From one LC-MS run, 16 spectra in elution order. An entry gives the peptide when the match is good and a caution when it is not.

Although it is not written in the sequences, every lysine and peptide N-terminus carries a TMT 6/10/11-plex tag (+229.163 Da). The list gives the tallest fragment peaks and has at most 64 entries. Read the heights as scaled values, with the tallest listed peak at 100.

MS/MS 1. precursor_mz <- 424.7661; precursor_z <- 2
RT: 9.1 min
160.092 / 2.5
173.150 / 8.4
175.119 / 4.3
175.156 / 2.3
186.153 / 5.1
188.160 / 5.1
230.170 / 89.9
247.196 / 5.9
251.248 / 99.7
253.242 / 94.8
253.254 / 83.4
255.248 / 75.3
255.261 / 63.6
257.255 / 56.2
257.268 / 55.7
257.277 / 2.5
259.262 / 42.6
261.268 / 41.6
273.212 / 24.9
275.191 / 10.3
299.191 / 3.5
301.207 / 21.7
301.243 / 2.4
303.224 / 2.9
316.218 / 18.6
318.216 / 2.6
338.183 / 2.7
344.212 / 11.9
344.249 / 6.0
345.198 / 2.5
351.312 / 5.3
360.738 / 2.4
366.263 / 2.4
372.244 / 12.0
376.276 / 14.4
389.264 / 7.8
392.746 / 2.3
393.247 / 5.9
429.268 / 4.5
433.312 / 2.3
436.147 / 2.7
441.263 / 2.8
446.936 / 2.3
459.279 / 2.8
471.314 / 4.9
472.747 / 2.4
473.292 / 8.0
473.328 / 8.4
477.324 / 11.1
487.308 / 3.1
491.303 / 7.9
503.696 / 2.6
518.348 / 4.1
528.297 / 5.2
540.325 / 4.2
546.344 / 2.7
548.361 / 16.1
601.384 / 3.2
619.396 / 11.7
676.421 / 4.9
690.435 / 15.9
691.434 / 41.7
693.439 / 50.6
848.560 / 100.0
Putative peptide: none found

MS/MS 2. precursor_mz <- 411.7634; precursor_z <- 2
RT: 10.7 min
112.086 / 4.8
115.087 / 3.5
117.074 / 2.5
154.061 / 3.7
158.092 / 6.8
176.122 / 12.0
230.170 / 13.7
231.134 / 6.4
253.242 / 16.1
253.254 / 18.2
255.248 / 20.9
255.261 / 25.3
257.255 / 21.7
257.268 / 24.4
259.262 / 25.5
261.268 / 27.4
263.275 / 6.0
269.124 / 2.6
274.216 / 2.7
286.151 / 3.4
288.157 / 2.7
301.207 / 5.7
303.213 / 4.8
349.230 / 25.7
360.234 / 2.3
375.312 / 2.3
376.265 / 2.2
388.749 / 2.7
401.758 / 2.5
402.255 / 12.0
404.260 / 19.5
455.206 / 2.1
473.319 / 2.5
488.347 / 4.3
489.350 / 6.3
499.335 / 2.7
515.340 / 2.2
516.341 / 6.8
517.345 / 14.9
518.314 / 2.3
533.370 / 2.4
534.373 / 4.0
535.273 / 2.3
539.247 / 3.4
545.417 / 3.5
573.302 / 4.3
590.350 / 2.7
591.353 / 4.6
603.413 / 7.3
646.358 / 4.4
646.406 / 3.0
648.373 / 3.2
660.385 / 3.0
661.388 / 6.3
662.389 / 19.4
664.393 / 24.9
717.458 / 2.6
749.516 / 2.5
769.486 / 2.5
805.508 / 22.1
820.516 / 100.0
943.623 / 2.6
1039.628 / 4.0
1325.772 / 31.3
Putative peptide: not identified

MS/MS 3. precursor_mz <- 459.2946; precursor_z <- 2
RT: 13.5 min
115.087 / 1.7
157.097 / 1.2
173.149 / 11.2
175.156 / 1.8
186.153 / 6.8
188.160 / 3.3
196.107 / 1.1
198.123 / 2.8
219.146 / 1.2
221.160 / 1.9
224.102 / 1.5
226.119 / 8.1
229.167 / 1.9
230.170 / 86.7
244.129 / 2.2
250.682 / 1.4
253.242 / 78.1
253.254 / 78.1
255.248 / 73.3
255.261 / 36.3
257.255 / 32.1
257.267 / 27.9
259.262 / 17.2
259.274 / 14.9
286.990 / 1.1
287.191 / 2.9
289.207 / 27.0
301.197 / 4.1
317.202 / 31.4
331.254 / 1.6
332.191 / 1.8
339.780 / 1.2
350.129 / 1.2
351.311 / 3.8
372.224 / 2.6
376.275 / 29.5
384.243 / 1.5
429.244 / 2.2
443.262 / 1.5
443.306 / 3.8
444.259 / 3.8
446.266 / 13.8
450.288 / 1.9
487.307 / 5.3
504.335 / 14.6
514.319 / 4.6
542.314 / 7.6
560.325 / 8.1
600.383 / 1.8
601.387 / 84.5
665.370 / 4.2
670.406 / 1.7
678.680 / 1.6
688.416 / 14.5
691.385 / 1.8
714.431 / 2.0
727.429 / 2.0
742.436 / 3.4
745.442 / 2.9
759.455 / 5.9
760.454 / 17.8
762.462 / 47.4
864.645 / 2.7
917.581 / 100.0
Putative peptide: no peptide assigned

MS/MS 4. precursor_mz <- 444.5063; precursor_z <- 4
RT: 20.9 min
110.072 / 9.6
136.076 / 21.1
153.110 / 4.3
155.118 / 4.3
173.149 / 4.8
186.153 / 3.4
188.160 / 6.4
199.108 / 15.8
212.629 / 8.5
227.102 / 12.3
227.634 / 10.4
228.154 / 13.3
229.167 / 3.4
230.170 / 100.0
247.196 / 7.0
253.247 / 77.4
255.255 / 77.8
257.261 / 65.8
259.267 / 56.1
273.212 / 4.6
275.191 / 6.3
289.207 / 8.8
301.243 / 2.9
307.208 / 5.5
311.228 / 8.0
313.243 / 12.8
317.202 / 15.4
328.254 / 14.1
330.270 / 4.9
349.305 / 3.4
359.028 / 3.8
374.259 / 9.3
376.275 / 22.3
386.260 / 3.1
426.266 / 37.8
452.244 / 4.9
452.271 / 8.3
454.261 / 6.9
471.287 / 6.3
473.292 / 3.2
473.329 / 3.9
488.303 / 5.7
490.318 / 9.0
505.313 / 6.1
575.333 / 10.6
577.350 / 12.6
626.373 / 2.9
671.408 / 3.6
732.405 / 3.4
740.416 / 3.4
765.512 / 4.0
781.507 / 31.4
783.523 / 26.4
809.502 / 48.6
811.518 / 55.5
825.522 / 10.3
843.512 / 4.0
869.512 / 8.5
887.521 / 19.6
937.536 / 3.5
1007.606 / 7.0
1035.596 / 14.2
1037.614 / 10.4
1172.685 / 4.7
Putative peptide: none found

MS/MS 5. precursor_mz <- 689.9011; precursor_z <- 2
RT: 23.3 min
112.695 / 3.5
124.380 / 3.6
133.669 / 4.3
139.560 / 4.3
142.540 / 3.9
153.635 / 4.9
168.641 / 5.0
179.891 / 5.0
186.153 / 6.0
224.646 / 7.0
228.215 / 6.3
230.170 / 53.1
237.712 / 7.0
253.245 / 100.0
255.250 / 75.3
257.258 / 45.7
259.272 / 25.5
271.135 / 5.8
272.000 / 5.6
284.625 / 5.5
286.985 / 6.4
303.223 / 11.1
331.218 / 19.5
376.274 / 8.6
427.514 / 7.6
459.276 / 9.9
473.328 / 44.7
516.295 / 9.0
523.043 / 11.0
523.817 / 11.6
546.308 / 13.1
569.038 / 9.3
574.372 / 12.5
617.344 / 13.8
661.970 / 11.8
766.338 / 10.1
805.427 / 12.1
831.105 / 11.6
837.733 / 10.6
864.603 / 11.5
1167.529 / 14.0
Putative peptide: TQSASTTPK
P(correct): 95%
Alternative assignments: none
Mass error: +0.5 ppm; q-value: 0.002; Taxon: Pisum sativum
Fragment matches: y1 (376.27); y2 (473.33); y3 (574.37); b1 (331.22); b2 (459.28); b3 (546.31); b4 (617.34); b6 (805.43); a1 (303.22); cleaved tag (230.17)

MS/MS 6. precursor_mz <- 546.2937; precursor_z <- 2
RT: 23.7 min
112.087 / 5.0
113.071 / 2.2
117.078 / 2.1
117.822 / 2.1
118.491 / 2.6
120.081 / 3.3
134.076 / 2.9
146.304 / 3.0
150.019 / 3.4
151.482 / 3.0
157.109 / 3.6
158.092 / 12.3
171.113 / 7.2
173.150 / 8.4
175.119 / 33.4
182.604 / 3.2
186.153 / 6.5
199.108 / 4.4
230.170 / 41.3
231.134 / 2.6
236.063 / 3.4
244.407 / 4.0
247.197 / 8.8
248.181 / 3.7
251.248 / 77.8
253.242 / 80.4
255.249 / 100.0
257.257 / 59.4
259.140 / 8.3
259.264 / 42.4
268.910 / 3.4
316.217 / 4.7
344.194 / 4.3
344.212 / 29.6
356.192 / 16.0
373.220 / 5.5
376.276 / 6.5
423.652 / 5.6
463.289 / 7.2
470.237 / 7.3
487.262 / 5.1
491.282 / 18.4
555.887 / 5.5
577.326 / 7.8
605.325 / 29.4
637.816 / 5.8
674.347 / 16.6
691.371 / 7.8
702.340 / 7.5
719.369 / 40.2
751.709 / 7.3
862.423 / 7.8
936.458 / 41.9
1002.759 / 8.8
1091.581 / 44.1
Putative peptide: NFNNPTR
P(correct): 75%
Alternative assignments: none
Fragment matches: y1 (175.12); y3 (373.22); y4 (487.26); b1 (344.21); b2 (491.28); b3 (605.33); b4 (719.37); y1-H2O (157.11); y1-NH3 (158.09); y2-NH3 (259.14); y3-NH3 (356.19); y4-NH3 (470.24); b4-NH3 (702.34); a1 (316.22); a2 (463.29); a3 (577.33); a4 (691.37); parent (1091.58); imm R-NH3 (112.09); imm F (120.08); cleaved tag (230.17)

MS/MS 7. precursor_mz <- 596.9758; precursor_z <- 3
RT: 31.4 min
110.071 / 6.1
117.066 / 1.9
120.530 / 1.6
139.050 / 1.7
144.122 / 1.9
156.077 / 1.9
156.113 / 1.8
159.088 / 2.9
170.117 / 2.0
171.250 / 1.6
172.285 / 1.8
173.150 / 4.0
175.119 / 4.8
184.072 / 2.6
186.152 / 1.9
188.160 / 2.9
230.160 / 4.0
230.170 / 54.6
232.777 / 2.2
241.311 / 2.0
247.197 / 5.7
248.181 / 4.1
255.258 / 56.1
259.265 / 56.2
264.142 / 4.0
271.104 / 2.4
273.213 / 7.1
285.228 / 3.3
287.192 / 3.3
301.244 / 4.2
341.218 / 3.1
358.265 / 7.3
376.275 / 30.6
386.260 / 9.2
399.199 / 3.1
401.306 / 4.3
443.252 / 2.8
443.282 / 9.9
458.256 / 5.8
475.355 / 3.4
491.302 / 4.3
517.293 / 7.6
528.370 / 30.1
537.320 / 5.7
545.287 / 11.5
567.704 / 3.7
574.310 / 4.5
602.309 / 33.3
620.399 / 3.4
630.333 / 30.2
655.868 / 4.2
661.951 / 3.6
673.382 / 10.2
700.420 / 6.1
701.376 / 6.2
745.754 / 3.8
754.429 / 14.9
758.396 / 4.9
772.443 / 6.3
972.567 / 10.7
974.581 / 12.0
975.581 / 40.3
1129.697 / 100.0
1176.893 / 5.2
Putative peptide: GGNSGVGSGSGIGGGGGGIR
P(correct): 85%
Alternative assignments: none
Mass error: -1.2 ppm; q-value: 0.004; Taxon: Pisum sativum
Fragment matches: y1 (175.12); y8 (630.33); b1 (287.19); b3 (458.26); b4 (545.29); b5 (602.31); b6 (701.38); b7 (758.40); a4 (517.29); a5 (574.31); a6 (673.38); cleaved tag (230.17)

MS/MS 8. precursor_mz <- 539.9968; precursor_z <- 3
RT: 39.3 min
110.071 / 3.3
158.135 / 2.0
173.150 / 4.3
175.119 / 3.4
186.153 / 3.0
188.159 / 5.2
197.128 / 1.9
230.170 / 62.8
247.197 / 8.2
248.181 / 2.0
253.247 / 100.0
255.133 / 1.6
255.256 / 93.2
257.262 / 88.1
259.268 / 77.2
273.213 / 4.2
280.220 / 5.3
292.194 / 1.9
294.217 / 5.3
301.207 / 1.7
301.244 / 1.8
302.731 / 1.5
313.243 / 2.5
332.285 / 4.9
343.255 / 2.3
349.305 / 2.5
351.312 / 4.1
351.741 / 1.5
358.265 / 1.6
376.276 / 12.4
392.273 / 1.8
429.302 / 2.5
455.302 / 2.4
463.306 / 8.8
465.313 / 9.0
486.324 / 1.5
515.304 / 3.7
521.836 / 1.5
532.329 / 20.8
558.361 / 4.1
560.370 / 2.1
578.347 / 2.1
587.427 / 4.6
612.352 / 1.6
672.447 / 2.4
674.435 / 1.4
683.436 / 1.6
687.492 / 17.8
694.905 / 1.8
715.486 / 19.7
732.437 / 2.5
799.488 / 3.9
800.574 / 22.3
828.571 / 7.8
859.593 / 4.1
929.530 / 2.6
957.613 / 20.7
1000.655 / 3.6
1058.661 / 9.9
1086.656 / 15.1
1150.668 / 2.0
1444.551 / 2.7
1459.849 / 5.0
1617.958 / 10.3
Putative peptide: KQDVEPSK
P(correct): 50%
Alternative assignments: none
Fragment matches: y1 (376.28); y2 (463.31); b1 (587.43); b1 2+ (294.22); b2 (715.49); b6 2+ (578.35); y1-H2O (358.27); a2 (687.49); cleaved tag (230.17)

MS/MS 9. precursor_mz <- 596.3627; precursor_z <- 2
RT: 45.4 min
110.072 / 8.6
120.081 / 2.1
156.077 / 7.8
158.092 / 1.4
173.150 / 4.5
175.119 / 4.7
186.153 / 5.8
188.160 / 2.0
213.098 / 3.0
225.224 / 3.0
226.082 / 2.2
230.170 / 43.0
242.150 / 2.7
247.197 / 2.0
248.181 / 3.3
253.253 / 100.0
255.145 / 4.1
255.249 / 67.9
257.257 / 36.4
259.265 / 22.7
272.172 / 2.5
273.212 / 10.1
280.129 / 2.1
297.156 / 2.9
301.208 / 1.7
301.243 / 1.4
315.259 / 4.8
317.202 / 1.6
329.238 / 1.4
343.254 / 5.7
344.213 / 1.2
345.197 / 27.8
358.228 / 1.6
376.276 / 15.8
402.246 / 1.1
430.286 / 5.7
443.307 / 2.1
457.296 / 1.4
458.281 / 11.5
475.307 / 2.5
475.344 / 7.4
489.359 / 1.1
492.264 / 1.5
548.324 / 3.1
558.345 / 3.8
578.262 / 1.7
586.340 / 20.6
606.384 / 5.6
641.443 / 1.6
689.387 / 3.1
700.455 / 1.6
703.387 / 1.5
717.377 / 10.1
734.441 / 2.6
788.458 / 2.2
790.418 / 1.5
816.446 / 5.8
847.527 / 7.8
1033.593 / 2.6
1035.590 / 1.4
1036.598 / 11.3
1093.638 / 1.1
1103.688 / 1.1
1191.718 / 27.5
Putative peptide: unassigned

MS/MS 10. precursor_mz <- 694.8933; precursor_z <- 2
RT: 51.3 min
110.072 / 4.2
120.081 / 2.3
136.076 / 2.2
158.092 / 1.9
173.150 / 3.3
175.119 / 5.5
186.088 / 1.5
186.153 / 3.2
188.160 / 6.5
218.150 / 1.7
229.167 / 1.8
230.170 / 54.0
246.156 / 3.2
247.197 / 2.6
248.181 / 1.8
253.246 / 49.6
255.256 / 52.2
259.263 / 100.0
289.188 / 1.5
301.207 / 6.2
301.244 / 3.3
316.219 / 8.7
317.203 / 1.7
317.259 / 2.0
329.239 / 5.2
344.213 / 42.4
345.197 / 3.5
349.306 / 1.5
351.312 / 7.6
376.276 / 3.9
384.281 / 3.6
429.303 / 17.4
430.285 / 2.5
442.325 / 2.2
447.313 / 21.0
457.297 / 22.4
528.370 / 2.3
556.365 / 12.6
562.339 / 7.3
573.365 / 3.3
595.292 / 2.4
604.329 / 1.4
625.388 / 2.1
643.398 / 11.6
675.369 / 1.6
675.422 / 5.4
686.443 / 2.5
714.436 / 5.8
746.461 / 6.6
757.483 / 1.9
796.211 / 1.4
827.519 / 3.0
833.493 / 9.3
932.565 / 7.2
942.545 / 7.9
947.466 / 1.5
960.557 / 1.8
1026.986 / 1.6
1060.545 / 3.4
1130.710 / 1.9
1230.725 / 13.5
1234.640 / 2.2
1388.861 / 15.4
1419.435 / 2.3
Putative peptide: VIMLAQEEAR
P(correct): 85%
Alternative assignments: none
Mass error: +1.7 ppm; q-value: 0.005
Fragment matches: y1 (175.12); y2 (246.16); y8 (947.47); y9 (1060.55); b1 (329.24); b2 (442.33); b3 (573.37); b4 (686.44); b5 (757.48); y1-NH3 (158.09); a1 (301.24); cleaved tag (230.17)

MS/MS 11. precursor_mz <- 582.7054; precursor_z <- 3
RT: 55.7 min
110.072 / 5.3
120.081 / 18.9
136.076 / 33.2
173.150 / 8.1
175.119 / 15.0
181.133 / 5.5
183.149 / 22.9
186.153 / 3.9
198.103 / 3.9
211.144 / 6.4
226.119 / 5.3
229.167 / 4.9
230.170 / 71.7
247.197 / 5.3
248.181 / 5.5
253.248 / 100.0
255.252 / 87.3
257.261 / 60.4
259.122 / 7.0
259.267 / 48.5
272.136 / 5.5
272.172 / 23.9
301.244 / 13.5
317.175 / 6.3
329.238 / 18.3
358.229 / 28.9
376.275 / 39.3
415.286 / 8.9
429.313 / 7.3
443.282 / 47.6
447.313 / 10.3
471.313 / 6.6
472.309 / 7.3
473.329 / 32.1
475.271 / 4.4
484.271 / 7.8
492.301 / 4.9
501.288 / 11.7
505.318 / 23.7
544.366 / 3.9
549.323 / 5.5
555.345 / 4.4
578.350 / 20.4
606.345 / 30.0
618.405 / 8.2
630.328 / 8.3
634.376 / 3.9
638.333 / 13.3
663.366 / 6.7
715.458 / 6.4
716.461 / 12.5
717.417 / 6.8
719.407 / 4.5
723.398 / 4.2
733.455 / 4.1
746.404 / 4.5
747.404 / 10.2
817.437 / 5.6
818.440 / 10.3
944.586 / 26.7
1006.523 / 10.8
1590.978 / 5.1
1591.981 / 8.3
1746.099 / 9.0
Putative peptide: EKLDALIEK
P(correct): 85%
Alternative assignments: none
Mass error: +2.1 ppm; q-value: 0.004; Taxon: Pisum sativum
Fragment matches: y1 (376.28); y2 (505.32); y3 (618.41); b2 (716.46); b3 2+ (415.29); b4 (944.59); parent (1746.10); cleaved tag (230.17)

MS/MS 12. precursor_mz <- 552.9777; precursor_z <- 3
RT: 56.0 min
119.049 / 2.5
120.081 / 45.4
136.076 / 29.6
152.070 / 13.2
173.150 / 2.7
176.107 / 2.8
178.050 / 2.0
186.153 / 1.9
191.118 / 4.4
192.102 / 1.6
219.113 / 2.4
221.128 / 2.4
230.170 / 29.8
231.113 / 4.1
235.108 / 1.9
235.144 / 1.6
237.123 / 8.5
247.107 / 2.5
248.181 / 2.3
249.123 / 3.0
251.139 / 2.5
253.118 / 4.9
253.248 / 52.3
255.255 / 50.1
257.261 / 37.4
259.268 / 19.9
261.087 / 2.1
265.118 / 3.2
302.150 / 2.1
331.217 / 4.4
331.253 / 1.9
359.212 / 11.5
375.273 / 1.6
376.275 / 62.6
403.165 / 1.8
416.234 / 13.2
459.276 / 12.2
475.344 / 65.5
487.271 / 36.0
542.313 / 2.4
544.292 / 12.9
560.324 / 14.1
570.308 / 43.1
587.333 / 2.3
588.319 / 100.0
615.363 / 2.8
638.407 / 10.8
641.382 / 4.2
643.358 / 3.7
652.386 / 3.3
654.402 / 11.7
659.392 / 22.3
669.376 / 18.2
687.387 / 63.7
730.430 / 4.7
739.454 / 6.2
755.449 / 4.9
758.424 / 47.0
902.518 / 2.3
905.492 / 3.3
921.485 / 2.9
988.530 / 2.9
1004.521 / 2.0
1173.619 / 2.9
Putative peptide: none found

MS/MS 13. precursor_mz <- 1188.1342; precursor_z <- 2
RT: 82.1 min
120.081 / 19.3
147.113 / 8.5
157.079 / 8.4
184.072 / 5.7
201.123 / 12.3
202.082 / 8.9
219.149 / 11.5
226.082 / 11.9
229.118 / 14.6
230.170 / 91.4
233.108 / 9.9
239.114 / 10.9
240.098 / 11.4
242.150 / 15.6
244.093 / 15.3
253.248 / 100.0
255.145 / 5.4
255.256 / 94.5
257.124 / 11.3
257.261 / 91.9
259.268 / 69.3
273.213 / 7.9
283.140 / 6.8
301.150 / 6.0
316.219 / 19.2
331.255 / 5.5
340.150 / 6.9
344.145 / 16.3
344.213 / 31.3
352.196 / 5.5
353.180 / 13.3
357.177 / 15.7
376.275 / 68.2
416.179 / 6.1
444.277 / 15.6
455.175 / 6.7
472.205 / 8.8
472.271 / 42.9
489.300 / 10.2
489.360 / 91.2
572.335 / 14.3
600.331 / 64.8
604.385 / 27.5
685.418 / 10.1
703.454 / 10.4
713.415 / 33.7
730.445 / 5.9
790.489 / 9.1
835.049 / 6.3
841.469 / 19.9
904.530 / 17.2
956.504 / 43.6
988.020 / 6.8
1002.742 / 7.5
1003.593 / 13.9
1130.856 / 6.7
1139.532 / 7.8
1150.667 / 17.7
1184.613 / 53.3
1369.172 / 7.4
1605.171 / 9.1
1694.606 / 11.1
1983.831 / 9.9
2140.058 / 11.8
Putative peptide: no confident match

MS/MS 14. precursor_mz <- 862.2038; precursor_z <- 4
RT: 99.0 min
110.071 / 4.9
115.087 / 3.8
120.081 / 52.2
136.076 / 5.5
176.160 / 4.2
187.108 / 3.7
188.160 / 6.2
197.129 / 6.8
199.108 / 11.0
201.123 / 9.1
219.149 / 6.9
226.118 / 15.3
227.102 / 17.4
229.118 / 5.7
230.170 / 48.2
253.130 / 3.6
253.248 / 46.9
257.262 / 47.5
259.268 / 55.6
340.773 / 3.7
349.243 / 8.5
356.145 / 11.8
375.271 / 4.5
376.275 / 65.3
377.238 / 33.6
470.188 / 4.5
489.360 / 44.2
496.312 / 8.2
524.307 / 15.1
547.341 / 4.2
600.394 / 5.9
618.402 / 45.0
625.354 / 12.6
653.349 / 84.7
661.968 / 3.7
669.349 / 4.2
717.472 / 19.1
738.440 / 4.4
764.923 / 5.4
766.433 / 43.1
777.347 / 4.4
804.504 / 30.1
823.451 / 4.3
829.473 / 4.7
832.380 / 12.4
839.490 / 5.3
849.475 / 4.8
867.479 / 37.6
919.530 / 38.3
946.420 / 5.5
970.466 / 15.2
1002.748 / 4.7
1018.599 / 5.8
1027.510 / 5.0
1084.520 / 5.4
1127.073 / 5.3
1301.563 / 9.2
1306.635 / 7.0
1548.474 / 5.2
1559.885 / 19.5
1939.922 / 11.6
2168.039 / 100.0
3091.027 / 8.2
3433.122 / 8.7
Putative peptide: unidentified

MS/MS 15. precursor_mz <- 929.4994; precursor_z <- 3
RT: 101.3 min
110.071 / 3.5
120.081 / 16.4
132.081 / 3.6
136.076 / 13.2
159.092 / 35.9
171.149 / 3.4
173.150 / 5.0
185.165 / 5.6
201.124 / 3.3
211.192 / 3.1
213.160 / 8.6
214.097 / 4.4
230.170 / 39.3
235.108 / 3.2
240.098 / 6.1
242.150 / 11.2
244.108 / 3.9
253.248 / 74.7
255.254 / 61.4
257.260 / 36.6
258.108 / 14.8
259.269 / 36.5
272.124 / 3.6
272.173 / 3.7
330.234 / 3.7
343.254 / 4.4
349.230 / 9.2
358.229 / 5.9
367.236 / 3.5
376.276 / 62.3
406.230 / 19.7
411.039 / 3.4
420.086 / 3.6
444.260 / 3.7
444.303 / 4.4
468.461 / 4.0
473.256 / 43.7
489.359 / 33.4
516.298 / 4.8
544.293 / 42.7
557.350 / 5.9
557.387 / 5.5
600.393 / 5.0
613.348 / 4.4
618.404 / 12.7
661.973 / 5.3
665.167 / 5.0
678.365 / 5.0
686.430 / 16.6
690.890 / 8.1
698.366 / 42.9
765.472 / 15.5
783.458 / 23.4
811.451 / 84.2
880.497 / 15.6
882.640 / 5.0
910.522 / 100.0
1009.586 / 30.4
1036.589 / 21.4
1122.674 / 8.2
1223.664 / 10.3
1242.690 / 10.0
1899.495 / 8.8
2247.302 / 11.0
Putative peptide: unidentified
Some peaks fit a peptide that may have been co-isolated: QDAPGIVVLQEWWGVDFEIK, 3+, precursor 929.84. Ions: y1 (376.28); b2 (473.26); y2 (489.36); b3 (544.29); y3 (618.40); b5 (698.37); y4 (765.47); b6 (811.45); y5 (880.50); b7 (910.52); b8 (1009.59); y7 (1036.59); b9 (1122.67)

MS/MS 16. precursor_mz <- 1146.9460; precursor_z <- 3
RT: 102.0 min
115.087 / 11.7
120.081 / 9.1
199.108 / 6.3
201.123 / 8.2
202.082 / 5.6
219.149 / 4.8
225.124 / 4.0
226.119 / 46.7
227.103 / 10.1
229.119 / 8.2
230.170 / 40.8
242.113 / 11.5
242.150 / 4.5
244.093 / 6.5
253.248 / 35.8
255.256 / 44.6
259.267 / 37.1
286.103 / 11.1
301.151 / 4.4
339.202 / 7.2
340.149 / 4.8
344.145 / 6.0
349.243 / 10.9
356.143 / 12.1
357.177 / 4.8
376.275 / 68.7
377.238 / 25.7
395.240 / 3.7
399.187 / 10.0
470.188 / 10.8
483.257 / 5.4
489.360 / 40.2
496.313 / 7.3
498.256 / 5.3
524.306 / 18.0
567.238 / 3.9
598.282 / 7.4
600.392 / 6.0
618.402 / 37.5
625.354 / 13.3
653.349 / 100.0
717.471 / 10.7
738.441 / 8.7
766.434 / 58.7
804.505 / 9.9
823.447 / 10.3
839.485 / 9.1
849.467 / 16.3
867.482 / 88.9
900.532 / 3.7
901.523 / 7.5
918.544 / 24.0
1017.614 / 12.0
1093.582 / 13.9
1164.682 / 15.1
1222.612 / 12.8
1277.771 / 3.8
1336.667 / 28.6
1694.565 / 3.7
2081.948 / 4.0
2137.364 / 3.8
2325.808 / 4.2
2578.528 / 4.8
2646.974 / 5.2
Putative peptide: unassigned

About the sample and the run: Source species: Lathyrus oleraceus subsp. oleraceus. Sample details: material: seed protein isolate. Protease: trypsin. The instrument was Q Exactive.